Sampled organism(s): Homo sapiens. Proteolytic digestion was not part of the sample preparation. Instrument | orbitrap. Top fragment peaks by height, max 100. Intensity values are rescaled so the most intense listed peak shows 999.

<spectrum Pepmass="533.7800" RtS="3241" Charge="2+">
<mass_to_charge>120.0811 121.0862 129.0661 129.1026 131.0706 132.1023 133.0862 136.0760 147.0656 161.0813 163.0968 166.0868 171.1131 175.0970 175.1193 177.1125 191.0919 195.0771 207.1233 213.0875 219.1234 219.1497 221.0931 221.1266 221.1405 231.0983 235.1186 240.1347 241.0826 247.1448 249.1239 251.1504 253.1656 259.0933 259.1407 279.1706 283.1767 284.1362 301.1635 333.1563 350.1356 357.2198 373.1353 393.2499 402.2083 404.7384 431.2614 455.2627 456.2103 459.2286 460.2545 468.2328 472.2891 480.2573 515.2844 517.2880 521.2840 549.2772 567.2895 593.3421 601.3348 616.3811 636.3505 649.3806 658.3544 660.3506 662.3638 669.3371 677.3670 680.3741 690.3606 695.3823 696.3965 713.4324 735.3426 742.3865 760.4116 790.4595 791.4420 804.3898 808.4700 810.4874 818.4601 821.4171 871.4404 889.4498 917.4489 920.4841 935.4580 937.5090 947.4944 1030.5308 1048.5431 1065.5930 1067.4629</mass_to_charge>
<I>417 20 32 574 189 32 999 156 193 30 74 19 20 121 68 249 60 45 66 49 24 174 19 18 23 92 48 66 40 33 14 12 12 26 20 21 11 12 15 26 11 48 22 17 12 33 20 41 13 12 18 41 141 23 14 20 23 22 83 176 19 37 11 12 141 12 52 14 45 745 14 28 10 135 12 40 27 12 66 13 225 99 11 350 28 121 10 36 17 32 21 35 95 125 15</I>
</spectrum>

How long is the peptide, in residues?
Peptide length = 9 residues.

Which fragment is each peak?
imm. F: 120.0811
imm. F isotope: 121.0862
y(1): 132.1023
a(2): 231.0983
b(2)-H2O: 241.0826
b(2): 259.0933
y(2): 279.1706
internal SGR: 301.1635
internal SGRT: 402.2083
y(7)++: 404.7384
b(4)-H2O: 456.2103
b(8)-H2O++: 459.2286
y(8)-H2O++: 460.2545
b(8)++: 468.2328
y(5): 593.3421
y(6)-H2O: 662.3638
b(6)-H2O: 669.3371
y(6): 680.3741
y(7)-H2O: 790.4595
y(7)-NH3: 791.4420
y(7): 808.4700
b(8)-H2O: 917.4489
y(8)-NH3: 920.4841
b(8): 935.4580
y(8): 937.5090

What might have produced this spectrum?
{"EEKSGRTFL": 0.99}

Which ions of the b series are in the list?
b2 and b8.

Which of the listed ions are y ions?
y1, y2, y5, y6, y7 and y8.

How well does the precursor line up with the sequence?
Error 0.0 ppm vs. calculated m/z 533.7800.

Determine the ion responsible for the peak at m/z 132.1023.
You are looking at y(1) at m/z 132.1023, which corresponds to the last residue (L), charge 1+.